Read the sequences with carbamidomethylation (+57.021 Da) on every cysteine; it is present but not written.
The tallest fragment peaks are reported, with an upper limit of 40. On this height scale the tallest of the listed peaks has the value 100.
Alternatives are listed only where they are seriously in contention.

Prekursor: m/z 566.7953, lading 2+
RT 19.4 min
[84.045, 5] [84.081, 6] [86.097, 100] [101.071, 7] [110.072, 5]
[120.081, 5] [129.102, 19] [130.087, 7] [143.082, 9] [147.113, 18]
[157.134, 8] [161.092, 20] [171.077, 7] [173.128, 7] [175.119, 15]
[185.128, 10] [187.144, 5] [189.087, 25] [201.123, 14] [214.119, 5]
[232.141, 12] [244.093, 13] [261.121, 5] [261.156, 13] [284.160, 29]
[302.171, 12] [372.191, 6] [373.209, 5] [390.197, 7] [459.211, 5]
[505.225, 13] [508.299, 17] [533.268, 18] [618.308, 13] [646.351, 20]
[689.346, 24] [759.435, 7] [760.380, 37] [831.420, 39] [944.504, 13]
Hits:
* TSLAAALDENK [secure]
Modified residues: none
Formula: C47H81N13O19
Calculated mass: 1131.5772 Da
Error: -1.0 ppm
Backbone bonds with an ion: 9 of 10
Protein: Mitochondrial proton/calcium exchanger protein (LETM1, O95202)
Position in protein: 669-679
Order not shown by the fragments: T1-S2
Peak assignments: {"84.045": "imm. E-H2O", "84.081": "imm. K-NH3", "86.097": "imm. L/I", "129.102": "y1-H2O", "130.087": "y1-NH3", "143.082": "int AA", "147.113": "y1", "157.134": "int LA-CO", "161.092": "a2", "171.077": "b2-H2O", "173.128": "int SL-CO", "185.128": "int LA", "189.087": "b2", "201.123": "int SL", "214.119": "int AAA", "244.093": "int EN", "261.156": "y2", "284.160": "b3-H2O", "302.171": "b3", "372.191": "y3-H2O", "373.209": "b4", "390.197": "y3", "505.225": "y4", "618.308": "y5", "689.346": "y6", "760.380": "y7", "831.420": "y8", "944.504": "y9"}

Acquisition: organism=Homo sapiens. Frag. method: HCD.